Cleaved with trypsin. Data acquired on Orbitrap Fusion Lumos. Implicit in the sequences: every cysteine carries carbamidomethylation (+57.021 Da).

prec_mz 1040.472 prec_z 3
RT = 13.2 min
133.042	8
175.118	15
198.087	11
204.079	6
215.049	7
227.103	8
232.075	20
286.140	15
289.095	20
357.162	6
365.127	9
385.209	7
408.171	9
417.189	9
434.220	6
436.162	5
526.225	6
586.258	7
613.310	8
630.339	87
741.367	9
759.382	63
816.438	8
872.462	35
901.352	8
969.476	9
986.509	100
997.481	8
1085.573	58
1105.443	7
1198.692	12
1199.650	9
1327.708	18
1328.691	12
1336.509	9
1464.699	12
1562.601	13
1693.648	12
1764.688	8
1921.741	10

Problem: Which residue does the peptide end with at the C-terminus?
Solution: R (arginine).

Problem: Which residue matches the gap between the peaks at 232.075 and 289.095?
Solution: The match is glycine (G): gap 57.020, residue mass 57.021.

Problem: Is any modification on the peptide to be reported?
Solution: No, nothing to report.

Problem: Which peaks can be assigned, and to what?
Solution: 175.118 is y1+, 434.220 is y3+, 630.339 is y5+, 759.382 is y6+, 872.462 is y7+, 986.509 is y8+, 1085.573 is y9+, 1327.708 is y11+, 232.075 is b2+, 289.095 is b3+, 436.162 is b4+, 1336.509 is b12+, 1562.601 is b14+, 1693.648 is b15+, 1921.741 is b17+, 417.189 is y3-NH3+, 613.310 is y5-NH3+, 741.367 is y6-H2O+, 969.476 is y8-NH3+, 204.079 is a2+, 408.171 is a4+, 227.103 is EP internal, 365.127 is CGF internal, 586.258 is PEMVE internal, 133.042 is immonium C(cam)

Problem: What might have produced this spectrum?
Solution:
* ACGFCQSTTGHEPEMVELVNIEPVCVR, 99%

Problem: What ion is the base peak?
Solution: m/z 986.509 is identified as y8+, representing the last 8 residues (NIEPVCVR), charge 1+.

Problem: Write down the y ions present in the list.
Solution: y1, y3, y5, y6, y7, y8, y9 and y11.